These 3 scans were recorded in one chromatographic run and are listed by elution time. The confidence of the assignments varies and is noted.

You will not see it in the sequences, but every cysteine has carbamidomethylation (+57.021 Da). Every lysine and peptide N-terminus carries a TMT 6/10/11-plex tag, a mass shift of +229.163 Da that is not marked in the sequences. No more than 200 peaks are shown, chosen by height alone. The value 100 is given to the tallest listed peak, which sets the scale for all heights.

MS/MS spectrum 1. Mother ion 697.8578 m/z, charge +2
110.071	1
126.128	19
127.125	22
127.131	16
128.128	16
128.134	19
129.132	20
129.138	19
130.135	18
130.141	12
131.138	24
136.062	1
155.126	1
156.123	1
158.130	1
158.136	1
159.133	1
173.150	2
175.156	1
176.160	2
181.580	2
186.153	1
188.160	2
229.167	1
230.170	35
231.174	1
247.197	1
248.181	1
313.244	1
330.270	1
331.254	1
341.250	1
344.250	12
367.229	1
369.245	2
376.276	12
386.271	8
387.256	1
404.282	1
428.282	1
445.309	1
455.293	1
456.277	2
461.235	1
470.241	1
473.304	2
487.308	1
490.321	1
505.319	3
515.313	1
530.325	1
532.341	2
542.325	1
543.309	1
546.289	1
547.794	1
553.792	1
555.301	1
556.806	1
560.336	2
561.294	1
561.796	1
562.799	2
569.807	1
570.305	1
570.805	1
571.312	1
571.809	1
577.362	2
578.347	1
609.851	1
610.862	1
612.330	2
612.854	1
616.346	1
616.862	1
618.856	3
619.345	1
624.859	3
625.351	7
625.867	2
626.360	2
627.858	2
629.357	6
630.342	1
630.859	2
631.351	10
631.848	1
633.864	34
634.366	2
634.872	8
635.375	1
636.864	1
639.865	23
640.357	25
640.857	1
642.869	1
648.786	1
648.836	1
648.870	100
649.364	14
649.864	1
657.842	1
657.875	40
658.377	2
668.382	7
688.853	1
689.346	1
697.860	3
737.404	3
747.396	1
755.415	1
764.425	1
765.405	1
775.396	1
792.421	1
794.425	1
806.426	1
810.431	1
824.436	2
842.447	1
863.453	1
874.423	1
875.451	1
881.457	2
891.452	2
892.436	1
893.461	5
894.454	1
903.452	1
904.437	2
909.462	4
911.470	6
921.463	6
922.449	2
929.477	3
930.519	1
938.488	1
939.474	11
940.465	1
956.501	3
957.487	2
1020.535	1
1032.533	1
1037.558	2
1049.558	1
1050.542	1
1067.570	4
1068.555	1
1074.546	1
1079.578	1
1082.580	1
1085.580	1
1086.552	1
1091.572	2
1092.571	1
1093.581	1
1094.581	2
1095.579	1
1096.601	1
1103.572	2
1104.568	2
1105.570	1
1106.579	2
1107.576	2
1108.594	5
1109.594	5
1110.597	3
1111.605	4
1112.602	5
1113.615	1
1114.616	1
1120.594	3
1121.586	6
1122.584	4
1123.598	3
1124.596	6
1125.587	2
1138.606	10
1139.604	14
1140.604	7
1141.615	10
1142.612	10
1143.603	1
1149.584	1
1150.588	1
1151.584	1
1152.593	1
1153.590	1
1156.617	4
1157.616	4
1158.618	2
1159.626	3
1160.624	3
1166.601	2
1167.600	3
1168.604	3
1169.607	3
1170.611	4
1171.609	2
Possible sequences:
1. RSSS(+79.97)YEK	0.99
Molecular formula: C51[13C]8H98N13[15N]2O21P
Calculated mass: 1393.7008 Da
Intensity explained: 46%
Protein match: Pre-mRNA-splicing factor 38B, putative (PF3D7_1407300, Q8IM21)
Protein positions: 491-497
Protein's organism: Plasmodium falciparum
Marked peaks:
376.276 y1 +K
505.319 y2 +E
668.382 y3 +Y
386.271 b1 +R
473.304 b2 +S
560.336 b3 +S
487.308 y2-H2O
737.404 y4-H3PO4
824.436 y5-H3PO4
911.470 y6-H3PO4
455.293 b2-H2O
456.277 b2-NH3
542.325 b3-H2O
543.309 b3-NH3
629.357 b4-H3PO4
792.421 b5-H3PO4
921.463 b6-H3PO4
461.235 b6-H3PO4++
445.309 a2
532.341 a3
648.870 prec-H3PO4++
688.853 prec-H2O++
689.346 prec-NH3++
697.860 prec++
230.170 cleaved tag
126.128 reporter ion
127.125 reporter ion
127.131 reporter ion
128.128 reporter ion
128.134 reporter ion
129.132 reporter ion
129.138 reporter ion
130.135 reporter ion
130.141 reporter ion
131.138 reporter ion
231.174 cleaved tag isotope

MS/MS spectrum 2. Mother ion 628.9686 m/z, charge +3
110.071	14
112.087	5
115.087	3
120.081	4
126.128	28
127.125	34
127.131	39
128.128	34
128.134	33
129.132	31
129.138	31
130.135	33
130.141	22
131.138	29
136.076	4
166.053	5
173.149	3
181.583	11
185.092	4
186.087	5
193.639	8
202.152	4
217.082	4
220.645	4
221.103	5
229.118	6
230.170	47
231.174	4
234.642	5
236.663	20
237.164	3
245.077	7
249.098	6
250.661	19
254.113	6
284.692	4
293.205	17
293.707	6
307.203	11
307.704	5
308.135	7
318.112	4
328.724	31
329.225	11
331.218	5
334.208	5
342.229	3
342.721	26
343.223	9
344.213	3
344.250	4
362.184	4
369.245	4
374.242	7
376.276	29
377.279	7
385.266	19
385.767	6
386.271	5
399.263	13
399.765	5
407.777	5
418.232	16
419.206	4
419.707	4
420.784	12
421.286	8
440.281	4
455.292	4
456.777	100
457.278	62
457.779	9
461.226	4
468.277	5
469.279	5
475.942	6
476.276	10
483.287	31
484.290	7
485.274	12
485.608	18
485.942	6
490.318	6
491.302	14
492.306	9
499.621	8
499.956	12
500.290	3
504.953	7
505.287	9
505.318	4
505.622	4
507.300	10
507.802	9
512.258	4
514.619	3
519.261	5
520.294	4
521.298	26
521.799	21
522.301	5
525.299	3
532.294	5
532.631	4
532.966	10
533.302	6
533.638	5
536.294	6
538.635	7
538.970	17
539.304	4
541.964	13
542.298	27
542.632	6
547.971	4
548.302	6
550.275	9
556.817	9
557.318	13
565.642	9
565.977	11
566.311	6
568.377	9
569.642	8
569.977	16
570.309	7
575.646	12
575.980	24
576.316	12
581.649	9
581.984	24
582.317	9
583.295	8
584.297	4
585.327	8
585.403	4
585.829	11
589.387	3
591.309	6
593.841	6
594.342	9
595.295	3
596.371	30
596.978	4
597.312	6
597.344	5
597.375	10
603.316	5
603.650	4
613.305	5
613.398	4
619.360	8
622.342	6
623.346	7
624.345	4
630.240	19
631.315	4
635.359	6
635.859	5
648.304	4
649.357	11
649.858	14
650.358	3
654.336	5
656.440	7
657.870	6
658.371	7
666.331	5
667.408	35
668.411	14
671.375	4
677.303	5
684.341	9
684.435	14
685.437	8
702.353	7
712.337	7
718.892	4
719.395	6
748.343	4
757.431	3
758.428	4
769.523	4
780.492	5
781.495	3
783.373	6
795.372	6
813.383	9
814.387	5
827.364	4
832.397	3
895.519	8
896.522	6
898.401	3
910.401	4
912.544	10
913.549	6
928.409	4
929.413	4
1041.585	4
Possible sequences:
1. THGES(+79.97)NTNLMDK	0.60
2. THGESNT(+79.97)NLMDK	0.30
Protein match: PUB domain-containing protein, putative (PF3D7_0813500, Q8IAX1)
Protein positions: 441-452
Protein's organism: Plasmodium falciparum
Marked peaks (best match):
376.276 y1 +K
491.302 y2 +D
622.342 y3 +M
331.218 b1 +T
468.277 b2 +H
234.642 b2++
525.299 b3 +G
654.336 b4 +E
362.184 b5-H3PO4++
419.206 b6-H3PO4++
583.295 b9-H3PO4++
440.281 a2
110.071 imm(H)
230.170 cleaved tag
126.128 reporter ion
127.125 reporter ion
127.131 reporter ion
128.128 reporter ion
128.134 reporter ion
129.132 reporter ion
129.138 reporter ion
130.135 reporter ion
130.141 reporter ion
131.138 reporter ion
231.174 cleaved tag isotope
377.279 y1 isotope
492.306 y2 isotope

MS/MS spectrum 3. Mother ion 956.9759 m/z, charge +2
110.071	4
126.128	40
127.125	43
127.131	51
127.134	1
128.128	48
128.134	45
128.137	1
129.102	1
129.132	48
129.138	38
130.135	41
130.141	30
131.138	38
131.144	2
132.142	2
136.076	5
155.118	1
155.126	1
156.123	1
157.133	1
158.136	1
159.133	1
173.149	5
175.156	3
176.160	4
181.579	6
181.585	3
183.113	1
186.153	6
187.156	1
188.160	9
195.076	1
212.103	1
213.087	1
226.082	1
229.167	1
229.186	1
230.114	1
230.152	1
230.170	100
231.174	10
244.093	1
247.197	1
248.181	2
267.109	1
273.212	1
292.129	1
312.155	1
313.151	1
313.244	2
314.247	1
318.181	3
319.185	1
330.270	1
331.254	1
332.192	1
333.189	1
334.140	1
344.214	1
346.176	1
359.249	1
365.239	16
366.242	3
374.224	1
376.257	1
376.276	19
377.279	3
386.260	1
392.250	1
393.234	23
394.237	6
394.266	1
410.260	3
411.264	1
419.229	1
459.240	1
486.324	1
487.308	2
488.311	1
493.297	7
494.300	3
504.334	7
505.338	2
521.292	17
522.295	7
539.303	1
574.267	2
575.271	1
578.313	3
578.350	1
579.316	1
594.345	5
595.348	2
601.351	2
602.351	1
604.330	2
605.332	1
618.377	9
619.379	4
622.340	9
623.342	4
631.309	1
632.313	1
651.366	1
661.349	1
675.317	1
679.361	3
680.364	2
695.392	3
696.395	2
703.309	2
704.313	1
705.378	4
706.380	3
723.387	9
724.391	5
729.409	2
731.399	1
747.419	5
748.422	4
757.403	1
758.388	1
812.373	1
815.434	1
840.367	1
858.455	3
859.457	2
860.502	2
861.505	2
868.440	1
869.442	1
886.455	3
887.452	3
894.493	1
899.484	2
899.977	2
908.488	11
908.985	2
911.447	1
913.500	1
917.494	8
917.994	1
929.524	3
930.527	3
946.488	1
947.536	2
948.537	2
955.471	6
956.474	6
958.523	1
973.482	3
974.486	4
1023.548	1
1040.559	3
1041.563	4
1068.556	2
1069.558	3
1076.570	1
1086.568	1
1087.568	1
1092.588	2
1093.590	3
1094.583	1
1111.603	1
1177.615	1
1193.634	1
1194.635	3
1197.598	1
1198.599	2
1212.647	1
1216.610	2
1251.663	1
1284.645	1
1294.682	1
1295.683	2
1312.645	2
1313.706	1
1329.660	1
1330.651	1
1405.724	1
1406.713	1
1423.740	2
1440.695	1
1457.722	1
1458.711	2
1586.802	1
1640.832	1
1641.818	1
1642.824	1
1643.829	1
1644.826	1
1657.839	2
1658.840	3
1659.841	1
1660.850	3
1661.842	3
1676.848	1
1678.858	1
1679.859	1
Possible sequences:
1. YQTTYS(+79.97)IENQK	0.98
Molecular formula: C76[13C]8H132N17[15N]2O29P
Calculated mass: 1911.9385 Da
Intensity explained: 77%
Protein match: Uncharacterized protein (PF3D7_1139800, Q8IHW8)
Protein positions: 1948-1958
Protein's organism: Plasmodium falciparum
Marked peaks:
376.276 y1 +K
504.334 y2 +Q
618.377 y3 +N
747.419 y4 +E
860.502 y5 +I
393.234 b1 +Y
521.292 b2 +Q
622.340 b3 +T
723.387 b4 +T
886.455 b5 +Y
359.249 y1-NH3
486.324 y2-H2O
487.308 y2-NH3
601.351 y3-NH3
729.409 y4-H2O
929.524 y6-H3PO4
1092.588 y7-H3PO4
1193.634 y8-H3PO4
1294.682 y9-H3PO4
604.330 b3-H2O
705.378 b4-H2O
868.440 b5-H2O
1068.556 b7-H3PO4
1197.598 b8-H3PO4
365.239 a1
493.297 a2
594.345 a3
695.392 a4
858.455 a5
136.076 imm(Y)
230.170 cleaved tag
126.128 reporter ion
127.125 reporter ion
127.131 reporter ion
127.134 reporter ion
128.128 reporter ion
128.134 reporter ion
128.137 reporter ion
129.132 reporter ion
129.138 reporter ion
130.135 reporter ion
130.141 reporter ion
131.138 reporter ion
131.144 reporter ion
132.142 reporter ion isotope
231.174 cleaved tag isotope
366.242 a1 isotope
377.279 y1 isotope
394.237 b1 isotope
488.311 y2-NH3 isotope
494.300 a2 isotope
505.338 y2 isotope
522.295 b2 isotope
595.348 a3 isotope
602.351 y3-NH3 isotope
605.332 b3-H2O isotope
619.379 y3 isotope
623.342 b3 isotope
696.395 a4 isotope
706.380 b4-H2O isotope
724.391 b4 isotope
748.422 y4 isotope
859.457 a5 isotope
861.505 y5 isotope
887.452 b5 isotope
930.527 y6-H3PO4 isotope
1295.683 y9-H3PO4 isotope

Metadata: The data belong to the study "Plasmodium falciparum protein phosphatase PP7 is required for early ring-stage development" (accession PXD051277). Sample: Plasmodium falciparum 3D7. Sample conditions: strain: 3D7 DiCre PP7-HA:loxP; material: schizonts (saponin-lysed parasite pellet); medium: RPMI 1640 with Albumax II in human erythrocytes; extract: SMOAC phosphopeptide enrichment, basic reversed-phase fractionation; tmt channels: vehicle (DMSO) vs rapamycin-induced PP7 disruption, 5 each; fraction: fraction 4. Protein digestion was performed with trypsin. Acquired on Orbitrap Eclipse with HCD.